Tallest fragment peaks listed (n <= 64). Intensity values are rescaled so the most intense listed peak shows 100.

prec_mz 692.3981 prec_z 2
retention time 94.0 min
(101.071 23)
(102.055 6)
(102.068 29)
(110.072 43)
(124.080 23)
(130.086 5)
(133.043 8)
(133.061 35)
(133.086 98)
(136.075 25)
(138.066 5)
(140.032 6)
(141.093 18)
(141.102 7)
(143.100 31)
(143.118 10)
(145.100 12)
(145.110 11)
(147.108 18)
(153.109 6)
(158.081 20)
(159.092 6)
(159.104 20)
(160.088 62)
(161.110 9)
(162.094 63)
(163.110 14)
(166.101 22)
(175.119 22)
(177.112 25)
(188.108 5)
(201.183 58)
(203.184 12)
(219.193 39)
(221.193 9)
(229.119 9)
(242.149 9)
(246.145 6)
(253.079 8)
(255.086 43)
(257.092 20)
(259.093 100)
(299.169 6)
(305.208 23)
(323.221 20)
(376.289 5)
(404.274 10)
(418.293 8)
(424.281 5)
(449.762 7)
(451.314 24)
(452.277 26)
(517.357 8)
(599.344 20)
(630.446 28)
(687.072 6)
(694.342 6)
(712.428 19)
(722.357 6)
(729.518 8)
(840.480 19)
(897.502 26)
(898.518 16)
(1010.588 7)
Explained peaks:
133.061: y1 +N
246.145: y2 +L
452.277: b1 +[iTRAQ8plex]-F
599.344: b2 +F
712.428: b3 +L
840.480: b4 +Q
897.502: b5 +G
1010.588: b6 +I
229.119: y2-NH3
424.281: a1
101.071: imm(Q)
305.208: cleaved tag
Hits:
  [iTRAQ8plex]-FFLQGIQLN	highly likely
PTMs: an iTRAQ 8-plex tag on the N-terminus; Formula: C59[13C]7H102N15[15N]O16; Monoisotopic mass: 1382.7865 Da; Backbone bonds with an ion: 8 of 8; Source protein: Lysosome-associated membrane glycoprotein 1 (LAMP1, P11279); Cleavage: one end was not made by the enzyme

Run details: This one is from Homo sapiens. Sample conditions: material: uterosacral ligament connective tissue. Digestion enzyme: trypsin. What were the spectra measured on? Q Exactive.